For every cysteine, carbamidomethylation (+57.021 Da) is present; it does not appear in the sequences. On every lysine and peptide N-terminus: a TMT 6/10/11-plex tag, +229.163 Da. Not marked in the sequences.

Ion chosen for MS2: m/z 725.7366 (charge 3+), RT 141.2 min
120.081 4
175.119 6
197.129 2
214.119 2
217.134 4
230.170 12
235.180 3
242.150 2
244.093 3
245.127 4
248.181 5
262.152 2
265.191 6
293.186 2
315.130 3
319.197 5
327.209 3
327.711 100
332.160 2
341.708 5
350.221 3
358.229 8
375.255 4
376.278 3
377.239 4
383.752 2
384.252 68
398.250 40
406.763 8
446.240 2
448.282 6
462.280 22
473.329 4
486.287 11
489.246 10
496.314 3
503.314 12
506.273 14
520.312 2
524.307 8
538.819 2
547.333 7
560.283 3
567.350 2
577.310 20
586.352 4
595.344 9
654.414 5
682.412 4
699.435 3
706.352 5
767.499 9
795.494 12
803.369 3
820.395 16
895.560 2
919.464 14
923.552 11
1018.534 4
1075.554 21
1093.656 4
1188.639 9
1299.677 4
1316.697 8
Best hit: QQM[+15.9949]ILQIGVVNEAPFSR
Probability: 0.90
Modifications: oxidation on M3
Chemical formula: C93[13C]4H160N25[15N]O28S
Monoisotopic mass: 2174.1721 Da
Error: +7.3 ppm
Matched intensity: 36%
Bond coverage: 13 of 16
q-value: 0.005
Taxon: Homo sapiens
Observed mass: 2174.188 Da
Residues whose order the peaks leave open: M3-L5, P14-F15
Annotated peaks:
| m/z | ion |
|---|---|
| 1075.554 | y10 |
| 577.310 | y5 |
| 820.395 | y7 |
| 506.273 | y4 |
| 919.464 | y8 |
| 795.494 | b5-CH4SO |
| 230.170 | intact tag |
| 486.287 | b2 |
| 923.552 | b6-CH4SO |
| 489.246 | y4-NH3 |
| 1188.639 | y11 |
| 1316.697 | y12 |
| 358.229 | b1 |
| 175.119 | y1 |
| 706.352 | y6 |
| 1299.677 | y12-NH3 |
| 245.127 | y2-NH3 |
| 1018.534 | y9 |
| 120.081 | F immonium |
| 1093.656 | b8-CH4SO |
| 682.412 | b4-CH4SO |
| 803.369 | y7-NH3 |
| 560.283 | y5-NH3 |
| 315.130 | NEA internal |
| 262.152 | y2 |
| 332.160 | PFS internal |

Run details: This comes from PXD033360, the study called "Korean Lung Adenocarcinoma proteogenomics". The specimen is from Homo sapiens. Sample details: material: lung tissue; clinical group: never-smoker lung adenocarcinoma without EGFR or ALK alteration; extract: tryptic peptides, high-pH reversed-phase fraction, global proteome; fraction: 4. Digestion protease: trypsin. Instrument: Q Exactive; fragmentation: HCD.